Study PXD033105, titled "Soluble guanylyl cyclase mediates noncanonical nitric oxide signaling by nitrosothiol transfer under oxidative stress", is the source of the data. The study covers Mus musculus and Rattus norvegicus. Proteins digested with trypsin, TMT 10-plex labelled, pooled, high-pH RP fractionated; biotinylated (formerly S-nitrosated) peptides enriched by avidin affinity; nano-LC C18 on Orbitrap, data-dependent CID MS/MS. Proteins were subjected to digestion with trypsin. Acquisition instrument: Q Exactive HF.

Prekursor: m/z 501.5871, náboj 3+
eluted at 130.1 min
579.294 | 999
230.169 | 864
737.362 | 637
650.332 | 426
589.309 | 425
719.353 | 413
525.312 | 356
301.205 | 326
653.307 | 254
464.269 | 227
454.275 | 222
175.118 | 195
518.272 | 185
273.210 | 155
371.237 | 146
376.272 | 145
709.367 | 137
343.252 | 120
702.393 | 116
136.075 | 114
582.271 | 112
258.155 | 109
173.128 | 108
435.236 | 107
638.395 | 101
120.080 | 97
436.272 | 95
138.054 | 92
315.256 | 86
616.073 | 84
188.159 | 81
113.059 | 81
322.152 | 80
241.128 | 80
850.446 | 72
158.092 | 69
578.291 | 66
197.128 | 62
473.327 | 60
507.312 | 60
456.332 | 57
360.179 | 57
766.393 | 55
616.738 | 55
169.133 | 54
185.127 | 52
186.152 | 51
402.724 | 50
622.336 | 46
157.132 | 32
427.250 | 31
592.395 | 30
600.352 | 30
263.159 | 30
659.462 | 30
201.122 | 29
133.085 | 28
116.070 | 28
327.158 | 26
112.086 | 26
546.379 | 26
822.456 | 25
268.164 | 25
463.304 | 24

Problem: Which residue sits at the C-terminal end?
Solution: R, that is, arginine.

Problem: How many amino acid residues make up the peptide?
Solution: It has 11 residues.

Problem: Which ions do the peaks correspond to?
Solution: [(112.086, "imm R-NH3"), (136.075, "imm Y"), (157.132, "LA-CO internal"), (158.092, "y1-NH3"), (173.128, "SL-CO internal"), (175.118, "y1"), (185.127, "LA internal"), (201.122, "SL internal"), (230.169, "whole tag"), (258.155, "y2-CH4SO"), (273.210, "a1"), (301.205, "b1"), (322.152, "y2"), (327.158, "y5(2+)"), (371.237, "y3-CH4SO"), (435.236, "y3"), (436.272, "a2"), (464.269, "b2"), (518.272, "y4-CH4SO"), (579.294, "b3"), (582.271, "y4"), (589.309, "y5-CH4SO"), (622.336, "a4"), (650.332, "b4"), (653.307, "y5"), (702.393, "y6-CH4SO"), (709.367, "a5"), (719.353, "b5-H2O"), (737.362, "b5"), (766.393, "y6"), (822.456, "a6"), (850.446, "b6")]

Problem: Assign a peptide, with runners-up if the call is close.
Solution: (+229.16)-AYDASLAM(+15.99)LM(+15.99)R
Match probability: 99%
Lower-ranked matches: -